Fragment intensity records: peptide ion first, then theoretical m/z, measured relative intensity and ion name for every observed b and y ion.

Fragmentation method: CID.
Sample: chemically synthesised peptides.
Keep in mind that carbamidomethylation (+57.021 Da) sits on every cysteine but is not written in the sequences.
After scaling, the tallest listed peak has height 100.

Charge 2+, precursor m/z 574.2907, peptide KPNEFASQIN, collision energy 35
1015.521[32] b9
922.427[2] y8
902.437[29] b8
774.378[6] b7
687.346[10] b6
679.341[3] y6
616.309[5] b5
532.273[1] y5
508.264[100] b9++
469.241[6] b4
461.235[14] y4
451.722[10] b8++
374.203[2] y3
344.177[2] b6++
246.145[7] y2
226.155[1] b2

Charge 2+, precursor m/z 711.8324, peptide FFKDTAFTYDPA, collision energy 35
1236.557[100] b10
1121.530[38] b9
1000.426[3] y9
958.467[18] b8
885.399[3] y8
857.419[47] b7
784.351[5] y7
667.309[16] b11++
639.314[7] b5
638.298[2] y11++
618.782[8] b10++
566.246[24] y5
538.266[5] b4
465.198[5] y4
423.239[2] b3
302.135[19] y3

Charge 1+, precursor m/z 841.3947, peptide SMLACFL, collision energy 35
710.300[100] b6
623.322[26] y5
563.232[41] b5
510.238[12] y4
439.201[44] y3
403.201[6] b4
332.164[5] b3
279.170[1] y2

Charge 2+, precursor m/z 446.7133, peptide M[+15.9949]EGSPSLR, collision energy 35
745.384[9] y7
718.308[2] b7
616.341[100] y6
559.320[19] y5
472.288[66] y4
421.139[29] b4
375.235[4] y3
334.107[7] b3
288.203[2] y2
277.085[30] b2
236.648[3] y4++
175.119[3] y1